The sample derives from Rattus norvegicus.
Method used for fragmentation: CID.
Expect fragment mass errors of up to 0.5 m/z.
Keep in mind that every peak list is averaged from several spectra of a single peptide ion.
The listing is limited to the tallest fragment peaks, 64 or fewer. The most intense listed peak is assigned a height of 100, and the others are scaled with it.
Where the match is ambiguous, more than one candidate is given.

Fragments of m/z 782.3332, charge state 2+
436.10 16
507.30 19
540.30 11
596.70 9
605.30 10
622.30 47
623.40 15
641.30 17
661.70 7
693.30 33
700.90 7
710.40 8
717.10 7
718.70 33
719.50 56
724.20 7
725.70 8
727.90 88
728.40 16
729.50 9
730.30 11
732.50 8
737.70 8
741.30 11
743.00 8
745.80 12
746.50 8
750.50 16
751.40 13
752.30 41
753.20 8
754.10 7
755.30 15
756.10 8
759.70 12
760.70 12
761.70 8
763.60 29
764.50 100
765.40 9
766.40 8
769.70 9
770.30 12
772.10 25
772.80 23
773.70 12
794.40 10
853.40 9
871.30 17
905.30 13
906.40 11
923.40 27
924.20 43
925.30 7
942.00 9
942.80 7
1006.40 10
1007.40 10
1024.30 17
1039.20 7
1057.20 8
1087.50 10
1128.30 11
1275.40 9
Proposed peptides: {"E[-18.0106]LEDATETADAM[+15.9949]NR": "secure"}
Modified residues: cyclisation to pyroglutamate on E1 and oxidation on M12; Elemental formula: C61H98N18O28S; Bond coverage: 8 of 13; Organism: Rattus norvegicus; Order not fixed by the main ion series: E1-A5, N13-R14
Ion assignments: 436.10 is y3, 507.30 is y4, 540.30 is b5, 622.30 is y5, 623.40 is y5 isotope, 641.30 is b6, 693.30 is y6, 752.30 is b7-H2O, 753.20 is b7-H2O isotope, 770.30 is b7, 794.40 is y7, 853.40 is b8-H2O, 871.30 is b8, 923.40 is y8, 1006.40 is y9-H2O, 1007.40 is y9-NH3, 1024.30 is y9, 1275.40 is b12